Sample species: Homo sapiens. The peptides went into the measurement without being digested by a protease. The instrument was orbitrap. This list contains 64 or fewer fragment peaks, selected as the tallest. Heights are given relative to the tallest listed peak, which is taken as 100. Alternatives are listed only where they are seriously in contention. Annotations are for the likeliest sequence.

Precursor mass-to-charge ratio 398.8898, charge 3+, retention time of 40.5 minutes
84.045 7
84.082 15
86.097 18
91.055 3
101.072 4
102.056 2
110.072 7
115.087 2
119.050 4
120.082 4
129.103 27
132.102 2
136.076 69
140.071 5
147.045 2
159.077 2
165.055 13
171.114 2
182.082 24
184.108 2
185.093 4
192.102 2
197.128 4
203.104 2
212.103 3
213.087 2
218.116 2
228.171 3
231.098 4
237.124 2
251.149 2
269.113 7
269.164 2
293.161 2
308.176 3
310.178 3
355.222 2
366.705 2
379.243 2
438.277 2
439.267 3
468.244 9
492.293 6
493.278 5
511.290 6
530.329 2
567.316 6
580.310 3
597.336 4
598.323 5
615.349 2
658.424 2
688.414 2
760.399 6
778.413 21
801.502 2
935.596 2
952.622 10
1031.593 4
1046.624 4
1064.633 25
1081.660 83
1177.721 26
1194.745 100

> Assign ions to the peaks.
136.08 -> imm(Y); 182.08 -> y1; 86.10 -> imm(L/I); 84.08 -> imm(K-NH3); 110.07 -> imm(H); 84.05 -> imm(E-H2O); 493.28 -> EIHL internal; 1031.59 -> y8; 310.18 -> y2; 438.28 -> y3; 688.41 -> y5; 801.50 -> y6; 102.06 -> imm(E); 237.12 -> a2

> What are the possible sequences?
YTEIHLKKY, very strong, 99%

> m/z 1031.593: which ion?
The peak at m/z 1031.593 comes from y8, that is, the last 8 residues (TEIHLKKY), charge 1+.

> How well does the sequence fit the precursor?
theoretical_mz=398.8888; error=+2.6 ppm.

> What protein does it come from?
N-myc-interactor (NMI, Q13287), residues 238 to 246.

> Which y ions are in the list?
y1, y2, y3, y5, y6 and y8.